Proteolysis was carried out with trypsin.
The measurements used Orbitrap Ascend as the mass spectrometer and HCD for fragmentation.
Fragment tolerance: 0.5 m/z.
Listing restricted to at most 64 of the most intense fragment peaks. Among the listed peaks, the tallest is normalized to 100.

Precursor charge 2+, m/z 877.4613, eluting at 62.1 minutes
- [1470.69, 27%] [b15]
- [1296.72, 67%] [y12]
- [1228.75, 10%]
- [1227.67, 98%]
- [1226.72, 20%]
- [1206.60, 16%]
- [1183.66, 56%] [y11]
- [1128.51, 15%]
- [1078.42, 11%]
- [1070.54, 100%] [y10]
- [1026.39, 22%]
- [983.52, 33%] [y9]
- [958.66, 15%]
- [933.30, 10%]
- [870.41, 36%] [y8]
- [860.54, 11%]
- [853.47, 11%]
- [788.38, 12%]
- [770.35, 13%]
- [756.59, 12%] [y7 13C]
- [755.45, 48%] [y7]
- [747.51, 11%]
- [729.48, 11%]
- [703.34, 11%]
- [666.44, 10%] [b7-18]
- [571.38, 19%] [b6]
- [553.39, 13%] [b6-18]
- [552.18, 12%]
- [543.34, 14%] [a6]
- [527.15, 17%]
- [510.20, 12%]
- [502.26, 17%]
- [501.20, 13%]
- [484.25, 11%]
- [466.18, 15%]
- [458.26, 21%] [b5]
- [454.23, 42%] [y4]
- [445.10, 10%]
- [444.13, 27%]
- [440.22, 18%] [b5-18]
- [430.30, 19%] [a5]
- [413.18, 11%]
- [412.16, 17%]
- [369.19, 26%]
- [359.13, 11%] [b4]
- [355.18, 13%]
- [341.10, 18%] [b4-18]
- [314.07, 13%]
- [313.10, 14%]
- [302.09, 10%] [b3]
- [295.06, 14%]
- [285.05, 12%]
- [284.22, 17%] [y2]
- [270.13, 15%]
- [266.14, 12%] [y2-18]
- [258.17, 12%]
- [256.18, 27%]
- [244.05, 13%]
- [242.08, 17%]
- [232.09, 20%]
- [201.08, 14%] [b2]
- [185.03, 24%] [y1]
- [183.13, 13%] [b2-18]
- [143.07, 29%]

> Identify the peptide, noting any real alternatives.
EATGVLLSIDGEDGIVR[Label:13C(6)15N(4)] 0.99

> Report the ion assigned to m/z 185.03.
At m/z 185.03 the ion is y1, which denotes the last residue (R), charge 1+.

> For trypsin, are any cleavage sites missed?
The peptide contains none.

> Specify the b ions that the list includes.
b2, b3, b4, b5, b6 and b15.

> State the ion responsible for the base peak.
The m/z 1070.54 peak is y10, meaning the last 10 residues (SIDGEDGIVR), charge 1+.